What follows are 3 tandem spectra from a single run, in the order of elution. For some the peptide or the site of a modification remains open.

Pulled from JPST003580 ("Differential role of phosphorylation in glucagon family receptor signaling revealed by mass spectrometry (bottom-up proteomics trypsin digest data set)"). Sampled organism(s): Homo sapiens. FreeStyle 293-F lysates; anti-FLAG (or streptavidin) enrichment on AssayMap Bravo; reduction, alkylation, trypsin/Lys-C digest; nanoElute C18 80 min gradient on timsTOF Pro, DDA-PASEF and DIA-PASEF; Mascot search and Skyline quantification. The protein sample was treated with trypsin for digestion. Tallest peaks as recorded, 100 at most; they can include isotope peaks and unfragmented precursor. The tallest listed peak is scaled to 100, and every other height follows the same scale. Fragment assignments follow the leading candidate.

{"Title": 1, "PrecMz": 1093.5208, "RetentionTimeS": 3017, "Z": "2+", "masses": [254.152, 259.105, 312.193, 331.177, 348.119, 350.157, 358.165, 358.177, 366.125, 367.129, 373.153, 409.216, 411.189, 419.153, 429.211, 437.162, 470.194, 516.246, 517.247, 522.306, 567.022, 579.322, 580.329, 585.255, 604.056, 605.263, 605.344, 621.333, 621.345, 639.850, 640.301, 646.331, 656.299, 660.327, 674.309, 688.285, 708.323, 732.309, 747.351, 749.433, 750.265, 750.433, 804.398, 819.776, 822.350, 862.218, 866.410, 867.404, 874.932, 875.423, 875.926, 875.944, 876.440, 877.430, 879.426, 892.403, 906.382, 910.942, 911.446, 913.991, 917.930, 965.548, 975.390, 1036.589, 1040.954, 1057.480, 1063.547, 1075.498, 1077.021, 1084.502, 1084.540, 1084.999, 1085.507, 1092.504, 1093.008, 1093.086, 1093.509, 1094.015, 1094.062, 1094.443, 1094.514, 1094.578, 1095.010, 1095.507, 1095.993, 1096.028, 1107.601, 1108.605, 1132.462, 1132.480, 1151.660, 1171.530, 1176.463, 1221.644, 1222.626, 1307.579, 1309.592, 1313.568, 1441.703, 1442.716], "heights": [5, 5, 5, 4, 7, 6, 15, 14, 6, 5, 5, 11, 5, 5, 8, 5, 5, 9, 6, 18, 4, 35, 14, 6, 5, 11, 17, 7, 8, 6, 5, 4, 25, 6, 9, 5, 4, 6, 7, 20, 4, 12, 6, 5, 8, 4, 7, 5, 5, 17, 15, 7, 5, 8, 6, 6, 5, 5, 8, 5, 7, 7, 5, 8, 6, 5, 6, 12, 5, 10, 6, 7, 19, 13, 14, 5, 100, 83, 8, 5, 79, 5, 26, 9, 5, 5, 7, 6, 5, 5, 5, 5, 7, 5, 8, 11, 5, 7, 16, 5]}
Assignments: {"409.216": "y3 +AYR", "522.306": "y4 +L", "579.322": "y5 +G", "749.433": "y7 +GL", "1036.589": "y10 +SSL", "1107.601": "y11 +A", "1441.703": "y14 +C(cam)SS", "879.426": "y18++", "259.105": "b2 +(cam)-SN", "358.177": "b3 +V", "429.211": "b4 +A", "516.246": "b5 +S", "674.309": "b7 +SA", "585.255": "b6-H2O", "656.299": "b7-H2O", "975.390": "b10-NH3", "1132.462": "b12-H2O", "1084.540": "precursor-H2O++", "517.247": "b5 13C", "580.329": "y5 13C", "750.433": "y7 13C", "1108.605": "y11 13C", "1442.716": "y14 13C"}
Possible sequences:
1. (cam)-SNVASSAAC(cam)SSASSLGLGLAYR | uncertain, 40%

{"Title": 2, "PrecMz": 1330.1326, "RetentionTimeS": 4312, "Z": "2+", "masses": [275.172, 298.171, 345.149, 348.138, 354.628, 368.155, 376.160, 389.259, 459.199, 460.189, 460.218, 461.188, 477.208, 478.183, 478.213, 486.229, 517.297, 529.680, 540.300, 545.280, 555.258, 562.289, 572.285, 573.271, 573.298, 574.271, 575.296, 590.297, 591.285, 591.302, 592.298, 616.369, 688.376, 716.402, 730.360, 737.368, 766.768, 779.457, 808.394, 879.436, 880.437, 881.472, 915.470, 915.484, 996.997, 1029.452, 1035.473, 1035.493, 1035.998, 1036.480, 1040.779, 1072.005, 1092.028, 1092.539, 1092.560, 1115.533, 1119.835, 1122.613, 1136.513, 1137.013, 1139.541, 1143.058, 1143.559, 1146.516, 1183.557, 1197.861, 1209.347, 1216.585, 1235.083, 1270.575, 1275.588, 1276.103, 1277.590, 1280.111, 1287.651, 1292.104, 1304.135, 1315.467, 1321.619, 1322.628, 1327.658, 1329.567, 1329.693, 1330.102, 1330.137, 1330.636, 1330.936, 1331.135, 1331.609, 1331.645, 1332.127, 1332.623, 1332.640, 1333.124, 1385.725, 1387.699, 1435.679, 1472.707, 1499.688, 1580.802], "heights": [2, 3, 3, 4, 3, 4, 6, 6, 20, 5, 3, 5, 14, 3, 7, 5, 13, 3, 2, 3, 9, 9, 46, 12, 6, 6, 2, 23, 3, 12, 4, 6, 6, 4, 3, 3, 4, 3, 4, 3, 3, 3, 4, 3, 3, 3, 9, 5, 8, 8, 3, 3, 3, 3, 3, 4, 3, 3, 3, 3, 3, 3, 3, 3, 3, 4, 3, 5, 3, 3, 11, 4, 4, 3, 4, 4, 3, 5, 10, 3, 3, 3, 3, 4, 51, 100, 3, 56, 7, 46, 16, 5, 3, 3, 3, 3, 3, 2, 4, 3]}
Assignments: {"275.172": "y2 +QK", "517.297": "y4 +EL", "616.369": "y5 +V", "1122.613": "y9", "1035.493": "y17++", "1092.028": "y18++ +L", "376.160": "b3 +(cam)-GNF", "477.208": "b4 +T", "590.297": "b5 +L", "915.470": "b8 +PEV", "1115.533": "b10 +AE", "1275.588": "b11 +C(cam)", "459.199": "b4-H2O", "460.189": "b4-NH3", "572.285": "b5-H2O", "573.271": "b5-NH3", "1321.619": "precursor-NH3++", "1330.137": "precursor++", "478.213": "b4 13C", "574.271": "b5-NH3 13C", "591.302": "b5 13C", "1035.998": "y17++ 13C", "1092.539": "y18++ 13C", "1330.636": "precursor++ 13C", "1331.135": "precursor++ 13C2", "1331.645": "precursor++ 13C3"}
Possible sequences:
1. (cam)-GNFTLPEVAEC(cam)FDEITYVELQK | favoured, 75%

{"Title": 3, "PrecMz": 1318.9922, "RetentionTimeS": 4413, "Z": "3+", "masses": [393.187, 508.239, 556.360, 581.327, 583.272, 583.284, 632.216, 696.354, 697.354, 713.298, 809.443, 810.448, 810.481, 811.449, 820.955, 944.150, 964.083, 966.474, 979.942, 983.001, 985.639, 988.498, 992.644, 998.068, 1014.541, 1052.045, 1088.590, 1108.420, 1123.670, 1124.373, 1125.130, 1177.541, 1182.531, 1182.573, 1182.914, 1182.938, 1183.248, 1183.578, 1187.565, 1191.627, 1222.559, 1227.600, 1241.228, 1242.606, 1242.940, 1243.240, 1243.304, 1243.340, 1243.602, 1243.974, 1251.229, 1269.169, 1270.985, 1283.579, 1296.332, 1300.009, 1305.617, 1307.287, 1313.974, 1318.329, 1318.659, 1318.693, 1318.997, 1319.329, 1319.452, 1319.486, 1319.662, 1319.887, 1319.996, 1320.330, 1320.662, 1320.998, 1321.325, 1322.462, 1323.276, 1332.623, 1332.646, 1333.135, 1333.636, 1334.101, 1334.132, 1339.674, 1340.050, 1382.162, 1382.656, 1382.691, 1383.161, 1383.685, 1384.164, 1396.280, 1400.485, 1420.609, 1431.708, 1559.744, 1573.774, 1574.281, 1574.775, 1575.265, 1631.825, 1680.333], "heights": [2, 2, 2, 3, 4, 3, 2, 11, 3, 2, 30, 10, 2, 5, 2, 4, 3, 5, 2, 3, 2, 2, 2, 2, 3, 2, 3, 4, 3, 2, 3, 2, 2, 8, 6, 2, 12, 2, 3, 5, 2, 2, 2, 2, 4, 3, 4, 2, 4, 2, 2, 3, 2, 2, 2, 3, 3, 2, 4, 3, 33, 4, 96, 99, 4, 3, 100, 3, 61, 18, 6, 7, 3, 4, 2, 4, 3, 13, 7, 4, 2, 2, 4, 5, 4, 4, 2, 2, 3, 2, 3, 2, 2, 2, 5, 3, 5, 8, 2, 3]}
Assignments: {"1227.600": "y22++", "1333.135": "y24++ +PN", "1573.774": "y28++", "583.272": "b5", "696.354": "b6 +L", "809.443": "b7 +L", "1191.627": "b10 +PWV", "1318.997": "precursor+++", "581.327": "int PQELL", "697.354": "b6 13C", "810.448": "b7 13C", "811.449": "b7 13C2", "1319.329": "precursor+++ 13C", "1319.662": "precursor+++ 13C2", "1319.996": "precursor+++ 13C3", "1333.636": "y24++ 13C", "1334.132": "y24++ 13C2", "1574.281": "y28++ 13C", "1574.775": "y28++ 13C2", "1575.265": "y28++ 13C3"}
Possible sequences:
1. LDPQELLPWVVPNN(deam)QGIAQEEALHLIDEMDLNGDK | outside chance, 10%
2. LDPQELLPWVVPN(deam)NQGIAQEEALHLIDEMDLNGDK | outside chance, 10%
3. LDPQELLPWVVPNNQGIAQEEALHLIDEMDLNGDK with an M+1 precursor | outside chance, 5%
4. LDPQELLPWVVPNNQGIAQEEALHLIDEMDLN(deam)GDK | outside chance, 5%